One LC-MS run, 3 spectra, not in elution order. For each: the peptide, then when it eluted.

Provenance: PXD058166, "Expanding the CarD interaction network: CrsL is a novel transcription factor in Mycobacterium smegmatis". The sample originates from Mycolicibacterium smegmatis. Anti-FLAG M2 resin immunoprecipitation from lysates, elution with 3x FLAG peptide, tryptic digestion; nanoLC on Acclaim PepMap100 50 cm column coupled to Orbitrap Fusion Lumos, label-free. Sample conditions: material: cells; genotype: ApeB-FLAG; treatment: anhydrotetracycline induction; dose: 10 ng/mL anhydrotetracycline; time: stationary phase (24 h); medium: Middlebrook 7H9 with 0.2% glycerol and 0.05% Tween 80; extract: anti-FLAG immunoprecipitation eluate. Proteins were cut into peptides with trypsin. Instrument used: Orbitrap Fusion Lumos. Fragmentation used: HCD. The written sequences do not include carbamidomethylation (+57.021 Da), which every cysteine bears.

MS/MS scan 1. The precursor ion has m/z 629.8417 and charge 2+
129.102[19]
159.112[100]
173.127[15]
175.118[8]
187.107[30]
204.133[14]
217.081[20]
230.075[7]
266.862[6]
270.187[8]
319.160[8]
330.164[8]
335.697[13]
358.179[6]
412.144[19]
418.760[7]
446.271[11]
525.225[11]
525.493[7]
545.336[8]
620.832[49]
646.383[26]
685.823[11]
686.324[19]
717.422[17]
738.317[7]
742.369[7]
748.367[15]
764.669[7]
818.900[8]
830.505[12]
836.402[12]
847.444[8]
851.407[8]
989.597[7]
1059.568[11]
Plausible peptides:
1) QAGGDLATVLASR - almost certain
Ion assignments: 175.118 y_1; 230.075 int. GGD; 412.144 b_5-NH3; 446.271 y_4; 525.225 b_6-NH3; 545.336 y_5; 620.832 parent-H2O++; 646.383 y_6; 717.422 y_7; 830.505 y_8; 1059.568 y_11
RT (min): 39.3

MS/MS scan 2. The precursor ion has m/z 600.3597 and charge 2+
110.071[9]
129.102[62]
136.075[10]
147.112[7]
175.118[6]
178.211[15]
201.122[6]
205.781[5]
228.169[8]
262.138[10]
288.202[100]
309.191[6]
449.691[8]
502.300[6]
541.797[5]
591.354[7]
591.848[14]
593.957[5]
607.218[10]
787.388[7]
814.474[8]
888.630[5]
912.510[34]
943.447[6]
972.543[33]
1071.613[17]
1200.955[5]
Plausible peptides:
1) KVGTNVVVDLR - almost certain
Ion assignments: 175.118 y_1; 228.169 b_2; 288.202 y_2; 502.300 y_4; 591.354 parent-H2O++; 591.848 parent-NH3++; 814.474 y_7; 912.510 b_9; 972.543 y_9; 1071.613 y_10
RT (min): 25.1

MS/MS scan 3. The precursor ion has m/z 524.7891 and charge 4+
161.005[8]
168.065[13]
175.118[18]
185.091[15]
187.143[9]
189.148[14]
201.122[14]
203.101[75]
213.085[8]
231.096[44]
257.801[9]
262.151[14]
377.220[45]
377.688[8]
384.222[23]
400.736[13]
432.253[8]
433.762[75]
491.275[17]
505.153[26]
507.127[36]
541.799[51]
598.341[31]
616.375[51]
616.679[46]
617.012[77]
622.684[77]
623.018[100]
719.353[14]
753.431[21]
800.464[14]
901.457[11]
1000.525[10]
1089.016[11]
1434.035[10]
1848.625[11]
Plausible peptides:
1) TEETLKQALTDIHALKER - almost certain
Ion assignments: 175.118 y_1; 203.101 a_2; 213.085 b_2-H2O; 231.096 b_2; 377.220 y_6++; 432.253 y_3; 433.762 y_7++; 491.275 y_8++; 541.799 y_9++; 598.341 y_10++; 616.375 y_5; 622.684 y_16+++; 623.018 y_16+++ M+1; 753.431 y_6; 901.457 b_8
RT (min): 36.2